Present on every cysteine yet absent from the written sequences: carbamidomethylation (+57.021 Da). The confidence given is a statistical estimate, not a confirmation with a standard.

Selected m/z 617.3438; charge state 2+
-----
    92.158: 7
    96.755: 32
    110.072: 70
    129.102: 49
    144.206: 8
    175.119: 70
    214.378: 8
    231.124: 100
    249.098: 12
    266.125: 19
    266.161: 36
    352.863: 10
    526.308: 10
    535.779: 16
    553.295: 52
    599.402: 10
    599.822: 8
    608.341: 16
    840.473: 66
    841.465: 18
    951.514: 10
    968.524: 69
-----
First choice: KHQTNVTLHR
How sure: very strong, 99%
Modifications: none
Cleavages seen: 5 of 9
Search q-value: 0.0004
From protein: HP domain-containing protein (TRIADDRAFT_54421, B3RRZ6)
Position in protein: 267-276
Order taken from the database: T4-V6, T7-H9
Identified fragments: 110.072: immonium H, 175.119: y1, 968.524: y8, 840.473: y7, 553.295: y9 2+, 266.161: b2, 266.125: int(HQ), 608.341: p-H2O 2+, 526.308: y4

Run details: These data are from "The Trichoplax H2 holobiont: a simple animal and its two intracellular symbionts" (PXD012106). The sample was sourced from Trichoplax sp. H2. Sample details: material: whole animals. Digestion of the proteins employed trypsin. Acquisition: HCD on Q Exactive.